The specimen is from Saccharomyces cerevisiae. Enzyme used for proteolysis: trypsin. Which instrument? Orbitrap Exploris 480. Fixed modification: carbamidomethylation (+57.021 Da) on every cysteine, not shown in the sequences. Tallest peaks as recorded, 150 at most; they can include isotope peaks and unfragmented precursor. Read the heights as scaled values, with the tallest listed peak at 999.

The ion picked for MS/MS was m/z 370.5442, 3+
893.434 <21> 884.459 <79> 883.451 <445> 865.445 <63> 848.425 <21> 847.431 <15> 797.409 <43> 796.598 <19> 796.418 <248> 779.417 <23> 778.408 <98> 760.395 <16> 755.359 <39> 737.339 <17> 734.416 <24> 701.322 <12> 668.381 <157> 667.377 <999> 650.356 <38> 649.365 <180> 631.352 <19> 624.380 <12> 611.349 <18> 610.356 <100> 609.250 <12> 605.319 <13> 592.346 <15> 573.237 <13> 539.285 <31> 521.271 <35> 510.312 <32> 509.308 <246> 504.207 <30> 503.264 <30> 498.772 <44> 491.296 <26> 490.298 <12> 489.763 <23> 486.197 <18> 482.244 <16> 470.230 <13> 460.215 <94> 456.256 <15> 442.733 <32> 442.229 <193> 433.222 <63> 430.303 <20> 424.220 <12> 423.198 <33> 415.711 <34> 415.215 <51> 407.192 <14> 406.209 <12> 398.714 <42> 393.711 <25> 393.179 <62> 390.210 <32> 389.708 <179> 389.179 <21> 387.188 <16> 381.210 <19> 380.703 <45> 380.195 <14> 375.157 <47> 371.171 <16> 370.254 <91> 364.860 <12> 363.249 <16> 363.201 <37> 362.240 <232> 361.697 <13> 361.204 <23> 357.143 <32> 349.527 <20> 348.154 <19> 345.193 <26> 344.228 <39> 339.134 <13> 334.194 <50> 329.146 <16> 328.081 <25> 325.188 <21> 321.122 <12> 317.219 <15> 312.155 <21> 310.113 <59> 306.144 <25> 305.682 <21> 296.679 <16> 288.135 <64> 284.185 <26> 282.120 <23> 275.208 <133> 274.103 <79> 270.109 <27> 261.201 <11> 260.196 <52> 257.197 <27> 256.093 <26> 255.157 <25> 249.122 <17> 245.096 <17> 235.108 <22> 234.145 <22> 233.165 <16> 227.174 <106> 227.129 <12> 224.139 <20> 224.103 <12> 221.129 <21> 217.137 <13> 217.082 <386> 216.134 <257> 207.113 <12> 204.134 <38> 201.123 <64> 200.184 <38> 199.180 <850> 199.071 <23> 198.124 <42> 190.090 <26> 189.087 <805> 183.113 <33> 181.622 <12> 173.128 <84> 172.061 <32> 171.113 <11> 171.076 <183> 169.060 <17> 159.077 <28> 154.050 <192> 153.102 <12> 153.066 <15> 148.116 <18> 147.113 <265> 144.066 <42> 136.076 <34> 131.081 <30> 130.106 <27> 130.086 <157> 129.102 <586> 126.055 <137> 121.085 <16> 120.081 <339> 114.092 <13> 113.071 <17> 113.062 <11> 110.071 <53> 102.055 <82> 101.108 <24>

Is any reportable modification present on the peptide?
No, none.

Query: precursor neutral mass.
Take the m/z, subtract 1.00728, multiply what remains by 3, and you get 1108.611 Da.

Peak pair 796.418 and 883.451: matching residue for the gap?
Observed 87.033, residue mass 87.032, matched to serine (S).

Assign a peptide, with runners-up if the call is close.
LISEGTFSKK
Probability: 99%

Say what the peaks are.
101.108 [Imm-K]; 102.055 [Imm-E]; 120.081 [Imm-F]; 121.085 [Imm-F M+1]; 129.102 [y1-H2O]; 130.086 [y1-NH3]; 130.106 [y1-H2O M+1]; 131.081 [internal GT-CO]; 147.113 [y1]; 148.116 [y1 M+1]; 159.077 [internal GT]; 173.128 [internal IS-CO]; 181.622 [y3^2]; 183.113 [internal IS-H2O]; 189.087 [internal SE-CO]; 190.090 [internal SE-CO M+1]; 198.124 [internal SK-H2O]; 199.071 [internal SE-H2O]; 199.180 [a2]; 200.184 [a2 M+1]; 201.123 [internal IS]; 207.113 [internal FS-CO]; 216.134 [internal SK]; 217.082 [internal SE]; 217.137 [internal SK M+1]; 221.129 [internal TF-CO]; 227.174 [b2]; 235.108 [internal FS]; 249.122 [internal TF]; 255.157 [y4^2]; 256.093 [internal SEG-H2O]; 257.197 [y2-H2O]; 274.103 [internal SEG]; 275.208 [y2]; 288.135 [internal GTF-H2O]; 296.679 [y5-H2O^2]; 305.682 [y5^2]; 306.144 [internal GTF]; 325.188 [y6-H2O^2]; 334.194 [y6^2]; 344.228 [y3-H2O]; 345.193 [internal FSK-H2O]; 362.240 [y3]; 363.201 [internal FSK]; 387.188 [internal ISEG]; 389.708 [y7-H2O^2]; 390.210 [y7-H2O^2 M+1]; 393.179 [internal GTFS]; 398.714 [y7^2]; 433.222 [y8-H2O^2]; 442.229 [y8^2]; 442.733 [y8^2 M+1]; 489.763 [y9-H2O^2]; 491.296 [y4-H2O]; 498.772 [y9^2]; 509.308 [y4]; 510.312 [y4 M+1]; 592.346 [y5-H2O]; 610.356 [y5]; 649.365 [y6-H2O]; 650.356 [y6-NH3]; 667.377 [y6]; 668.381 [y6 M+1]; 778.408 [y7-H2O]; 779.417 [y7-H2O M+1]; 796.418 [y7]; 865.445 [y8-H2O]; 883.451 [y8]; 884.459 [y8 M+1]

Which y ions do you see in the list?
y1, y2, y3, y4, y5, y6, y7, y8 and y9.

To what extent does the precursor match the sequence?
Using the theoretical m/z of 370.5449, one obtains an error of -1.8 ppm.

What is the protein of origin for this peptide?
2-oxoglutarate dehydrogenase, mitochondrial (KGD1, P20967), residues 539 to 548.

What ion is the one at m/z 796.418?
Peak m/z 796.418 -> y7: the last 7 residues (EGTFSKK), charge 1+.